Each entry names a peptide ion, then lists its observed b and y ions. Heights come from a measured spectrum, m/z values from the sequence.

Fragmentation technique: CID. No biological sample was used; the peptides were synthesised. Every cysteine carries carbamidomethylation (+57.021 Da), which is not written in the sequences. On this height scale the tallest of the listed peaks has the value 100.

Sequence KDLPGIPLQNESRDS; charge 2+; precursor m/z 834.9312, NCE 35
244.129	2	b2
357.213	8	b3
361.216	1	b7(2+)
377.178	1	y3
454.266	1	b4
464.210	6	y4
481.787	1	b9(2+)
511.287	6	b5
523.249	2	y9(2+)
593.253	1	y5
603.330	1	b11(2+)
608.302	1	y11(2+)
624.372	30	b6
656.828	17	y12(2+)
707.295	5	y6
713.370	19	y13(2+)
721.424	1	b7
724.896	5	b13(2+)
770.884	2	y14(2+)
782.410	27	b14(2+)
948.438	2	y8
962.567	3	b9
1045.491	100	y9
1076.610	1	b10
1158.575	2	y10
1205.652	5	b11
1215.596	4	y11
1292.684	1	b12
1312.649	32	y12
1425.733	6	y13
1448.786	1	b13
1540.760	4	y14

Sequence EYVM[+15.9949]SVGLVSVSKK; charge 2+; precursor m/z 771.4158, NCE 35
275.208	7	y2
293.113	6	b2
362.240	12	y3
392.182	4	b3
409.261	1	y8(2+)
461.308	9	y4
502.311	3	y10(2+)
539.217	7	b4
548.340	38	y5
575.829	18	y11(2+)
625.363	37	y12(2+)
626.249	6	b5
647.409	29	y6
698.363	7	b13(2+)
725.317	11	b6
760.493	13	y7
782.339	1	b7
817.514	100	y8
895.423	6	b8
916.583	21	y9
994.491	29	b9
1003.615	39	y10
1081.523	3	b10
1150.650	24	y11
1180.592	1	b11
1249.718	6	y12
1267.624	15	b12
1395.719	4	b13
1412.782	1	y13

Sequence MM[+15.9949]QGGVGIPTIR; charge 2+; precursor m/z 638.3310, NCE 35
279.083	6	b2
288.203	1	y2
378.242	1	y7(2+)
389.251	1	y3
407.142	3	b3
464.163	2	b4
486.303	100	y4
499.293	2	y10(2+)
521.185	2	b5
572.811	6	y11(2+)
599.388	6	y5
620.253	20	b6
656.409	40	y6
677.275	3	b7
755.477	8	y7
790.359	44	b8
812.499	7	y8
869.520	15	y9
887.411	1	b9
988.459	1	b10
997.579	26	y10
1101.543	3	b11
1144.614	1	y11

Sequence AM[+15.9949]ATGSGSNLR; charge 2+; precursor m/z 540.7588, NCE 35
175.119	4	y1
219.080	25	b2
288.203	4	y2
290.117	17	b3
317.169	1	y6(2+)
391.165	21	b4
396.204	1	y8(2+)
402.246	5	y3
431.723	5	y9(2+)
448.186	46	b5
489.278	7	y4
505.240	12	y10(2+)
535.218	1	b6
546.299	18	y5
592.240	2	b7
633.331	21	y6
679.272	2	b8
690.353	65	y7
791.401	50	y8
793.315	3	b9
862.438	100	y9
906.399	4	b10
1009.473	1	y10

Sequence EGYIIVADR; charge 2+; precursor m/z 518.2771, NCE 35
175.119	4	y1
187.071	1	b2
230.629	1	y4(2+)
287.171	1	y5(2+)
290.146	11	y2
343.713	1	y6(2+)
350.135	11	b3
361.183	59	y3
425.245	4	y7(2+)
453.756	1	y8(2+)
460.251	100	y4
463.219	12	b4
573.336	66	y5
576.303	12	b5
675.371	7	b6
686.420	19	y6
746.408	3	b7
849.483	2	y7
861.435	1	b8
906.504	1	y8

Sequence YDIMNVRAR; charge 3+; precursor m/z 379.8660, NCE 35
123.582	1	y2(2+)
175.119	1	y1
246.156	1	y2
251.166	8	y4(2+)
279.098	17	b2
308.188	4	y5(2+)
373.708	25	y6(2+)
392.182	1	b3
402.257	1	y3
430.250	100	y7(2+)
446.721	1	b7(2+)
482.239	1	b8(2+)
487.764	33	y8(2+)
501.326	1	y4
523.222	1	b4
615.369	1	y5
637.265	1	b5
736.333	1	b6
859.493	1	y7
892.435	1	b7

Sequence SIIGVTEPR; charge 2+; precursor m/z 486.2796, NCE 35
175.119	1	y1
201.123	18	b2
251.635	1	y4(2+)
272.172	16	y2
301.169	1	y5(2+)
314.207	15	b3
371.229	6	b4
386.222	100	y7(2+)
401.214	16	y3
470.297	30	b5
502.262	54	y4
571.345	7	b6
601.330	12	y5
658.352	45	y6
700.388	7	b7
771.436	33	y7
797.440	1	b8
884.520	1	y8

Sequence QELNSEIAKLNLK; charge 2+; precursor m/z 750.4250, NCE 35
258.108	11	b2
260.197	12	y2
371.193	14	b3
374.240	31	y3
400.274	2	y7(2+)
464.795	3	y8(2+)
485.235	8	b4
487.324	65	y4
507.267	4	b9(2+)
508.311	10	y9(2+)
563.809	3	b10(2+)
565.332	18	y10(2+)
572.267	4	b5
615.419	46	y5
621.874	94	y11(2+)
677.372	42	b12(2+)
686.396	100	y12(2+)
686.456	100	y6
701.310	9	b6
799.540	72	y7
814.394	8	b7
885.431	8	b8
928.583	43	y8
1013.526	10	b9
1015.615	59	y9
1126.610	13	b10
1129.658	58	y10
1240.653	13	b11
1242.742	48	y11
1353.737	17	b12
1371.784	4	y12

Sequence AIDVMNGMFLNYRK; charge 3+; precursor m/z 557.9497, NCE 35
185.128	4	b2
300.155	3	b3
303.214	1	y2
347.206	1	y5(2+)
399.224	2	b4
466.277	1	y3
486.260	1	y7(2+)
514.771	1	y8(2+)
530.264	2	b5
571.792	3	y9(2+)
580.320	1	y4
637.313	12	y10(2+)
644.307	1	b6
686.847	5	y11(2+)
693.404	1	y5
701.329	1	b7
744.360	100	y12(2+)
763.368	1	b13(2+)
800.902	1	y13(2+)
832.369	1	b8
840.473	1	y6
971.513	1	y7
979.438	1	b9
1092.522	1	b10